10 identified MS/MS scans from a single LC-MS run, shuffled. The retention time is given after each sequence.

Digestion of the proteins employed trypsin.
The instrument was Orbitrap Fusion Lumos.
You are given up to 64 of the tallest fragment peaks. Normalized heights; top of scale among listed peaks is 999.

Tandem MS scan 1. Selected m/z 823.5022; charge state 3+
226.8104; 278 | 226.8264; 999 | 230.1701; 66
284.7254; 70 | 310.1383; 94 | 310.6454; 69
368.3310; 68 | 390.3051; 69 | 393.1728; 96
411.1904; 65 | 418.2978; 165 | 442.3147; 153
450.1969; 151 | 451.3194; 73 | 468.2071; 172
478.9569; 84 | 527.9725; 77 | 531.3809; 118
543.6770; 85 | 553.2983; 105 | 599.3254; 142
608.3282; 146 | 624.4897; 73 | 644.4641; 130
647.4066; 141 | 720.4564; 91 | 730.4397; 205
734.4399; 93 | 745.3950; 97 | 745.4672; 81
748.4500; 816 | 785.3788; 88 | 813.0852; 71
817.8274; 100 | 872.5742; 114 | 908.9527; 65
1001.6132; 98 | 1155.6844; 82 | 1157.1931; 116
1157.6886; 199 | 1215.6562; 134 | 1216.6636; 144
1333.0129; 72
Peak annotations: y_1 +K(tmtpro) 451.3194, y_2++ +K(tmtpro) 442.3147, y_8++ 734.4399, b_1 +(tmtpro)-L 418.2978, b_2 +L 531.3809, b_3 +L 644.4641, b_5 +LD 872.5742, b_6 +E 1001.6132, a_1 390.3051, prec-NH3+++ 817.8274
What it could be:
* (tmtpro)-LLLLDEPMGALDK(tmtpro)K(tmtpro) [99%]
RT (min): 87.2

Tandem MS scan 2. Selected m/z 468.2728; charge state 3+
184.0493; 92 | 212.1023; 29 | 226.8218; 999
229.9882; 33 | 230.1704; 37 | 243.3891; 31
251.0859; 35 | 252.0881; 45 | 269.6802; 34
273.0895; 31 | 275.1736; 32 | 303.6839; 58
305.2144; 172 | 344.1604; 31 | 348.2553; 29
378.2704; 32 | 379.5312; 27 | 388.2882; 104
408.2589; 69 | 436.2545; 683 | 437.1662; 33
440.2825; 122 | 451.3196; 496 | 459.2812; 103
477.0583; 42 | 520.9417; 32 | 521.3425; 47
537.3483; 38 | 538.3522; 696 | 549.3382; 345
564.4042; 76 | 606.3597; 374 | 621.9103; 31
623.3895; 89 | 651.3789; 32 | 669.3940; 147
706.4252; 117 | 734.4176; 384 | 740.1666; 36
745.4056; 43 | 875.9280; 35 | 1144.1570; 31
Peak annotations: y_1 +K(tmtpro) 451.3196, y_2 +S 538.3522, y_2++ 269.6802, y_3 +M 669.3940, b_1 +(tmtpro)-M 436.2545, b_2 +L 549.3382, b_3 +G 606.3597, b_4 +Q 734.4176, y_3-H2O 651.3789, a_1 408.2589, a_2 521.3425, a_4 706.4252, cleaved tag 305.2144
What it could be:
* (tmtpro)-MLGQMSK(tmtpro) [99%]
RT (min): 60.8

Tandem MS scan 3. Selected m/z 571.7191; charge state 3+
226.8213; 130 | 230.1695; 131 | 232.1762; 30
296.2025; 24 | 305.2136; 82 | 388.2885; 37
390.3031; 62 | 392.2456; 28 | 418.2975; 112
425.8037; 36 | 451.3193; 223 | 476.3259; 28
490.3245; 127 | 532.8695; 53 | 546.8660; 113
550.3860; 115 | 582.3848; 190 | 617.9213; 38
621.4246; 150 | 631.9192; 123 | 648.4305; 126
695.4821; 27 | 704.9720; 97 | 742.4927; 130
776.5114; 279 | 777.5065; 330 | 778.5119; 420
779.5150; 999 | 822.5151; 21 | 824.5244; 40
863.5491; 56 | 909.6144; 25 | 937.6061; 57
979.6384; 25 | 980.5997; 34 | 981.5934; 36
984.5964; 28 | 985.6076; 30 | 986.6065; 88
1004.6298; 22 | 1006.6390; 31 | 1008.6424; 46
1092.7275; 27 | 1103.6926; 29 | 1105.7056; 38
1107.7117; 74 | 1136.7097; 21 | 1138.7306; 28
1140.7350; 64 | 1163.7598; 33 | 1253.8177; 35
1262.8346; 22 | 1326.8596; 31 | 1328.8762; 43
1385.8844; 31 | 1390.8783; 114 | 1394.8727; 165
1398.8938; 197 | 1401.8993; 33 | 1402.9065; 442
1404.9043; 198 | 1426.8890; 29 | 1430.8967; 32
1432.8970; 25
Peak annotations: y_1 +K(tmtpro) 451.3193, y_2 +V 550.3860, y_3 +A 621.4246, y_5 +EL 863.5491, y_6++ +K(tmtpro) 648.4305, b_1 +(tmtpro)-I 418.2975, b_2++ +K(tmtpro) 425.8037, b_3 +E 979.6384, b_3++ 490.3245, b_4 +L 1092.7275, b_4++ 546.8660, b_5 +A 1163.7598, b_5++ 582.3848, b_6 +V 1262.8346, b_6++ 631.9192, a_1 390.3031, cleaved tag 305.2136
What it could be:
* (tmtpro)-IK(tmtpro)ELAVK(tmtpro) [99%]
RT (min): 63.2

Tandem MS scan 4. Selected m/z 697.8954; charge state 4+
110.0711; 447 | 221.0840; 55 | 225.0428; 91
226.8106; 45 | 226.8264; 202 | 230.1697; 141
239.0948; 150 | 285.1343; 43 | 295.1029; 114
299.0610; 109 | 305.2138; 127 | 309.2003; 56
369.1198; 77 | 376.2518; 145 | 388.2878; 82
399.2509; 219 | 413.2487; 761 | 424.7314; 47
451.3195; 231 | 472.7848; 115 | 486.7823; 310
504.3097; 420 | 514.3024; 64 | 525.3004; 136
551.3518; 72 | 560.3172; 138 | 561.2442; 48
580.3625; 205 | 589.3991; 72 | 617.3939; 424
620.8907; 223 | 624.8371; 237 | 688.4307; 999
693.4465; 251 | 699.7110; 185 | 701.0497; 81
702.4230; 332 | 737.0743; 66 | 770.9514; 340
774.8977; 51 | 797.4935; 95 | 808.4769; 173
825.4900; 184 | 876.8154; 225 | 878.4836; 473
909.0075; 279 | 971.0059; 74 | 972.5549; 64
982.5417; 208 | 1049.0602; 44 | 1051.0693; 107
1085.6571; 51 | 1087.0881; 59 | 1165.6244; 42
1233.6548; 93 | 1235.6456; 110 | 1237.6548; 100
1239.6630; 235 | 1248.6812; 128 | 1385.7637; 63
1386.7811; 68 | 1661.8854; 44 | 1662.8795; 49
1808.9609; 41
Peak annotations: y_1 +K(tmtpro) 451.3195, y_2 +E 580.3625, y_3 +L 693.4465, y_4 +D 808.4769, y_5++ +K(tmtpro) 620.8907, y_6++ +Y 702.4230, y_7++ +H 770.9514, y_7+++ 514.3024, y_9++ +FE 909.0075, y_10++ +F 982.5417, y_11++ +H 1051.0693, y_11+++ 701.0497, b_1 +(tmtpro)-A 376.2518, b_2 +Q 504.3097, b_3 +I 617.3939, b_4 +A 688.4307, b_5 +H 825.4900, b_5++ 413.2487, b_6 +F 972.5549, b_6++ 486.7823, b_7++ +F 560.3172, b_8++ +E 624.8371, b_10++ +HY 774.8977, b_13+++ +K(tmtpro)DL 737.0743, a_3 589.3991, a_5 797.4935, internal HF 285.1343, internal HFFE 561.2442, Imm-H 110.0711, cleaved tag 305.2138
What it could be:
* (tmtpro)-AQIAHFFEHYK(tmtpro)DLEK(tmtpro) [99%]
RT (min): 77.1

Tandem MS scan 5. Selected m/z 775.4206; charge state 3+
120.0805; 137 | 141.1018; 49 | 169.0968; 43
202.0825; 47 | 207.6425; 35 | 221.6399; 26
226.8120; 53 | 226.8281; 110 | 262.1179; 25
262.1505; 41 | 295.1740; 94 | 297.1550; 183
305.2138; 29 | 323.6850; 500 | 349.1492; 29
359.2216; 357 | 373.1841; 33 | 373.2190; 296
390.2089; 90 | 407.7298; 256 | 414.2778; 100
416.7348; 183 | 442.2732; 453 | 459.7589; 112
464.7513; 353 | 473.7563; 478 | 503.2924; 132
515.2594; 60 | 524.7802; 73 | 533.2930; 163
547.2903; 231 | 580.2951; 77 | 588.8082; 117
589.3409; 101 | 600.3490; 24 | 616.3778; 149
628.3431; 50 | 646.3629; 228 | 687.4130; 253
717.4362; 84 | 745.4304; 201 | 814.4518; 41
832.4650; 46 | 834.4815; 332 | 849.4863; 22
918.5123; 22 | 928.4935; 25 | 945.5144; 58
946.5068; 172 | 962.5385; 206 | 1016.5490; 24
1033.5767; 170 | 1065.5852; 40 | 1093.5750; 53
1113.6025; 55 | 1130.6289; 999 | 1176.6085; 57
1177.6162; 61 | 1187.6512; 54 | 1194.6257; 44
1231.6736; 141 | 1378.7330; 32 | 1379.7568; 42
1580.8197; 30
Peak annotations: y_2 +SR 262.1505, y_3 +Q 390.2089, y_4 +L 503.2924, y_5 +L 616.3778, y_6 +A 687.4130, y_7 +F 834.4815, y_8 +Q 962.5385, y_9 +A 1033.5767, y_10 +P 1130.6289, y_11 +T 1231.6736, y_12 +F 1378.7330, b_1 +(tmtpro)-H 442.2732, b_1++ 221.6399, b_2 +F 589.3409, b_2++ 295.1740, b_3 +G 646.3629, b_3++ 323.6850, b_4 +V 745.4304, b_4++ 373.2190, b_5 +S 832.4650, b_5++ 416.7348, b_6 +N 946.5068, b_6++ 473.7563, b_7 +F 1093.5750, b_7++ 547.2903, b_8 +T 1194.6257, y_3-NH3 373.1841, y_8-NH3 945.5144, y_9-NH3 1016.5490, y_10-NH3 1113.6025, b_5-H2O 814.4518, b_5-H2O++ 407.7298, b_6-H2O 928.4935, b_6-H2O++ 464.7513, b_8-H2O 1176.6085, b_8-H2O++ 588.8082, a_1 414.2778, a_4 717.4362, a_6 918.5123, a_7 1065.5852, internal PA-CO 141.1018, internal PA 169.0968, internal SN 202.0825, internal NF 262.1179, internal PAQ 297.1550, internal SNF 349.1492, internal PAQFA 515.2594, internal PAQFAL 628.3431, Imm-F 120.0805, cleaved tag 305.2138, b_8-H2O isotope 1177.6162
What it could be:
* (tmtpro)-HFGVSNFTPAQFALLQSR [99%]
RT (min): 82.1

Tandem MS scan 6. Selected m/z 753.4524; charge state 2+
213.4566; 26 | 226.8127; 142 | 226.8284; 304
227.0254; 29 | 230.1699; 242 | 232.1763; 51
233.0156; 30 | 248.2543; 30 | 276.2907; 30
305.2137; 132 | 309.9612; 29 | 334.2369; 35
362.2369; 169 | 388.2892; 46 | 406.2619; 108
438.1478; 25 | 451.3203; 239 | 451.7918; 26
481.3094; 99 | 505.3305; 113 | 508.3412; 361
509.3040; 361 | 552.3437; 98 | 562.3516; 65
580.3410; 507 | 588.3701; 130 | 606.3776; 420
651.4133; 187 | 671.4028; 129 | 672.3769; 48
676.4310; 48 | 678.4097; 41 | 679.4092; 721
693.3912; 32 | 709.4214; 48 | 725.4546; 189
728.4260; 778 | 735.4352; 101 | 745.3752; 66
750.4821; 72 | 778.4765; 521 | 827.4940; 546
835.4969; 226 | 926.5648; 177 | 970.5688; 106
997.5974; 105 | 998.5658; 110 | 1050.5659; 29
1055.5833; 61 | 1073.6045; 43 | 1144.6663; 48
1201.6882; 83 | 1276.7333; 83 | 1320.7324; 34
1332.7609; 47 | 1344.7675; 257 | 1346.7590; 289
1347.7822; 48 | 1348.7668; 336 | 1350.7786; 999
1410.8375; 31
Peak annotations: y_1 +K(tmtpro) 451.3203, y_2 +G 508.3412, y_3 +Y 671.4028, y_4 +G 728.4260, y_5 +V 827.4940, y_6 +V 926.5648, y_7 +A 997.5974, y_8 +F 1144.6663, b_1 +(tmtpro)-G 362.2369, b_2 +F 509.3040, b_3 +A 580.3410, b_4 +V 679.4092, b_5 +V 778.4765, b_6 +G 835.4969, b_7 +Y 998.5658, b_8 +G 1055.5833, a_1 334.2369, a_2 481.3094, a_3 552.3437, a_4 651.4133, a_5 750.4821, a_7 970.5688, cleaved tag 305.2137
What it could be:
* (tmtpro)-GFAVVGYGK(tmtpro) [99%]
RT (min): 67.6

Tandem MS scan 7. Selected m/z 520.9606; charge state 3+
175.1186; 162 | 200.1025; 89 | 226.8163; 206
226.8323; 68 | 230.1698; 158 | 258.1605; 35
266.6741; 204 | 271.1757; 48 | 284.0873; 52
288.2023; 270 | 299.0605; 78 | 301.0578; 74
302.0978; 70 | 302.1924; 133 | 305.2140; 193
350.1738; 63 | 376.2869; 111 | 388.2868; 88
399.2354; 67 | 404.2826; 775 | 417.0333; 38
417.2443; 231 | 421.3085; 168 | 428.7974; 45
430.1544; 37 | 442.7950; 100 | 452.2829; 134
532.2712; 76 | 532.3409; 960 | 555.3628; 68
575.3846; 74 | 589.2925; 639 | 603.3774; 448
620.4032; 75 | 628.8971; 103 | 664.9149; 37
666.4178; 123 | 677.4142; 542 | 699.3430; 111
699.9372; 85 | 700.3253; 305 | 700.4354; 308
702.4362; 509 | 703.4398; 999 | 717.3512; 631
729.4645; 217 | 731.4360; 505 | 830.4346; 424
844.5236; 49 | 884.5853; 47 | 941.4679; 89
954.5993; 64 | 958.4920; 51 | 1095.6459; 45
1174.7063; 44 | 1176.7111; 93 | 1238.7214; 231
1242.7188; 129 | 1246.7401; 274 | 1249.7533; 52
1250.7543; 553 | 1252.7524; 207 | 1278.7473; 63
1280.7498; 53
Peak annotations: y_1 +R 175.1186, y_2 +I 288.2023, y_3 +E 417.2443, y_4 +D 532.2712, y_5 +G 589.2925, y_6 +Q 717.3512, y_7 +I 830.4346, y_8 +Q 958.4920, b_1 +(tmtpro)-V 404.2826, b_2 +Q 532.3409, b_3 +A 603.3774, b_4 +Q 731.4360, b_5 +I 844.5236, y_2-NH3 271.1757, y_3-H2O 399.2354, y_6-H2O 699.3430, y_6-NH3 700.3253, y_6-H2O++ 350.1738, y_8-NH3 941.4679, a_1 376.2869, a_3 575.3846, a_4 703.4398, internal QA 200.1025, internal GDE-H2O 284.0873, internal GDE 302.0978, internal QGDE 430.1544, cleaved tag 305.2140
What it could be:
* (tmtpro)-VQAQIQGDEIR [99%]
RT (min): 50.0

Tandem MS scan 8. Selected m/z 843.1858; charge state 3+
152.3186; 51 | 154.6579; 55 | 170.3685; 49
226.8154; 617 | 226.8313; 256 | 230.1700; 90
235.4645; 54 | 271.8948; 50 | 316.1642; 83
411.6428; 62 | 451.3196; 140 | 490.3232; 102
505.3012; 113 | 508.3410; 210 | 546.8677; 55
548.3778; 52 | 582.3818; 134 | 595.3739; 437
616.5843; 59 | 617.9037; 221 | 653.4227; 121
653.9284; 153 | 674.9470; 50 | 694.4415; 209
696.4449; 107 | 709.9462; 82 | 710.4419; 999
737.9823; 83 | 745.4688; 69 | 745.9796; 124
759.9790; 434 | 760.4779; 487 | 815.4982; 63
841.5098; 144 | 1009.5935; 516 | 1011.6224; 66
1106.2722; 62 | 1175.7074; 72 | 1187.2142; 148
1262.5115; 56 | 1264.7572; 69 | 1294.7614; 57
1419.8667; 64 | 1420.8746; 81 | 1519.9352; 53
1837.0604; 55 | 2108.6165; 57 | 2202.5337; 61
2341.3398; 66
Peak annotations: y_1 +K(tmtpro) 451.3196, y_2 +G 508.3410, y_3 +S 595.3739, y_4 +V 694.4415, y_5 +F 841.5098, y_7 +PA 1009.5935, y_7++ 505.3012, b_3++ +(tmtpro)-EIK(tmtpro) 490.3232, b_4++ +I 546.8677, b_5++ +A 582.3818, b_6++ +A 617.9037, b_7++ +A 653.4227, b_8 +N 1419.8667, b_8++ 710.4419, b_9++ +V 759.9790, internal PAF 316.1642, b_7++ isotope 653.9284, b_9++ isotope 760.4779, b_8 isotope 1420.8746
What it could be:
* (tmtpro)-EIK(tmtpro)IAAANVPAFVSGK(tmtpro) [99%]
RT (min): 80.2

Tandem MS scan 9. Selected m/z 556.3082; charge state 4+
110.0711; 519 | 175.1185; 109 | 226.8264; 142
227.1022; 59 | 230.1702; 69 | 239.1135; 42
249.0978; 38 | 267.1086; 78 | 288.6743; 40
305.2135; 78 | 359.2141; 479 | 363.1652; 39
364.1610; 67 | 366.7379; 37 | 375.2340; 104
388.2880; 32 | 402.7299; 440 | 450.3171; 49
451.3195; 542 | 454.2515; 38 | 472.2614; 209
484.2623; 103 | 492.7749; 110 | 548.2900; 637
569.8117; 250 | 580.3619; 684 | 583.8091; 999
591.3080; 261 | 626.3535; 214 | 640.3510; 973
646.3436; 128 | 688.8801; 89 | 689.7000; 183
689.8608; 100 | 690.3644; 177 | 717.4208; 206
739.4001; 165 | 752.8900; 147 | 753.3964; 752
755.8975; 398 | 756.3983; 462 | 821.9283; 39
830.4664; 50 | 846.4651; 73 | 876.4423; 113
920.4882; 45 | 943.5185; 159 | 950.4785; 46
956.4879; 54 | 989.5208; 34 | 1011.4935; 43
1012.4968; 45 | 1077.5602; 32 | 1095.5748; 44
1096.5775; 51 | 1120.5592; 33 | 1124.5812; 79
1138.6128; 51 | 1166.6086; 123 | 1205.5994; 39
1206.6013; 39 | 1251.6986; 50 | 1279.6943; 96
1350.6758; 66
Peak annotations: y_1 +K(tmtpro) 451.3195, y_2 +E 580.3619, y_3 +H 717.4208, y_3++ 359.2141, y_4 +E 846.4651, y_5 +P 943.5185, y_5++ 472.2614, b_2++ +(tmtpro)-DR 288.6743, b_4++ +ID 402.7299, b_5++ +Y 484.2623, b_6 +Q 1095.5748, b_6++ 548.2900, b_7 +A 1166.6086, b_7++ 583.8091, b_8 +L 1279.6943, b_8++ 640.3510, b_9++ +P 688.8801, b_10++ +E 753.3964, b_11++ +H 821.9283, b_12+++ +E 591.3080, b_6-H2O 1077.5602, a_7 1138.6128, a_8 1251.6986, internal PE 227.1022, internal EH-CO 239.1135, internal EH-H2O 249.0978, internal EH 267.1086, internal YQA 363.1652, internal PEH 364.1610, Imm-H 110.0711, cleaved tag 305.2135, b_6 isotope 1096.5775
What it could be:
* (tmtpro)-DRIDYQALPEHEK(tmtpro) [99%]
RT (min): 49.5

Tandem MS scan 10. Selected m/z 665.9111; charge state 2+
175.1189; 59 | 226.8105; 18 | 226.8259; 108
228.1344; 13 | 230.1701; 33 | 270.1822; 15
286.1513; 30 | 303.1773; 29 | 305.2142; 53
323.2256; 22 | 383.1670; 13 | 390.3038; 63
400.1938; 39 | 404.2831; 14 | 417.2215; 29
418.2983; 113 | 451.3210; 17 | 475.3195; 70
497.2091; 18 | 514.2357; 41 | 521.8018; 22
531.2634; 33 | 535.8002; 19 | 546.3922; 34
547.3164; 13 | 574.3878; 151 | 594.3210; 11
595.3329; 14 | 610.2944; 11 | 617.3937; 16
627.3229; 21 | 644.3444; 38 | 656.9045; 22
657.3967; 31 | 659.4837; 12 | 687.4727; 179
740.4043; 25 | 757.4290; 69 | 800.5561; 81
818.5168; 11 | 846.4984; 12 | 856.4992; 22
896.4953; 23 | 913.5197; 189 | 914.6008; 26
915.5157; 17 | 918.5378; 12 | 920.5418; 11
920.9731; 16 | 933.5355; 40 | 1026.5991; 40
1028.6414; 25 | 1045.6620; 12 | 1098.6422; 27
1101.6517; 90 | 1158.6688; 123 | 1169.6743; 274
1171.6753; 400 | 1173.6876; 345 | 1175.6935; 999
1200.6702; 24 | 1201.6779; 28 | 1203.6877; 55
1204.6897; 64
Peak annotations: y_1 +R 175.1189, y_2 +Q 303.1773, y_3 +N 417.2215, y_4 +N 531.2634, y_5 +L 644.3444, y_6 +L 757.4290, y_7 +V 856.4992, y_8 +G 913.5197, b_1 +(tmtpro)-L 418.2983, b_2 +G 475.3195, b_3 +V 574.3878, b_4 +L 687.4727, b_5 +L 800.5561, b_6 +N 914.6008, b_7 +N 1028.6414, y_2-NH3 286.1513, y_3-NH3 400.1938, y_4-NH3 514.2357, y_5-NH3 627.3229, y_6-NH3 740.4043, y_8-NH3 896.4953, a_1 390.3038, a_3 546.3922, prec-H2O++ 656.9045, prec-NH3++ 657.3967, internal GVL 270.1822, cleaved tag 305.2142
What it could be:
* (tmtpro)-LGVLLNNQR [99%]
RT (min): 69.2